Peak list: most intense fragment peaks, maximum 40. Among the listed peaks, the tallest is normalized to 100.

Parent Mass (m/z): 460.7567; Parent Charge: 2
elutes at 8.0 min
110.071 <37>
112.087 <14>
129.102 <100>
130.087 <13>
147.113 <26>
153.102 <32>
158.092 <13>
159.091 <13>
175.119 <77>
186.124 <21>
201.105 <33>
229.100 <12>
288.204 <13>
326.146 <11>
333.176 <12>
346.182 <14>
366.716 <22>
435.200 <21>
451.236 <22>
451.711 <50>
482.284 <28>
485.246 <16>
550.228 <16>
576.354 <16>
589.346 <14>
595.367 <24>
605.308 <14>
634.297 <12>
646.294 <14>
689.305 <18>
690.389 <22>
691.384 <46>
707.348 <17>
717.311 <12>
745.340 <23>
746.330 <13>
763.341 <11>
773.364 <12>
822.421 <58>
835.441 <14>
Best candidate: STHIGHLR (near certain, 99%)
Modified residues: none
Bond coverage: 5 of 7
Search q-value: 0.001
From protein: Thymidylate kinase (tmk, B2UN87)
Protein positions: 23-30
Organism: Akkermansia muciniphila
Ion assignments:
y1 +R: 175.119
y2 +L: 288.204
y4 +GH: 482.284
y5 +I: 595.367
y6 2+ +H: 366.716
b3 +STH: 326.146
y1-NH3: 158.092
immonium H: 110.071
immonium R-NH3: 112.087

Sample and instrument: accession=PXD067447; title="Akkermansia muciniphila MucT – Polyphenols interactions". The sample was taken from Akkermansia muciniphila ATCC BAA-835. The proteins were cleaved with trypsin. The spectra come from Orbitrap Exploris 480, and fragmentation was by HCD.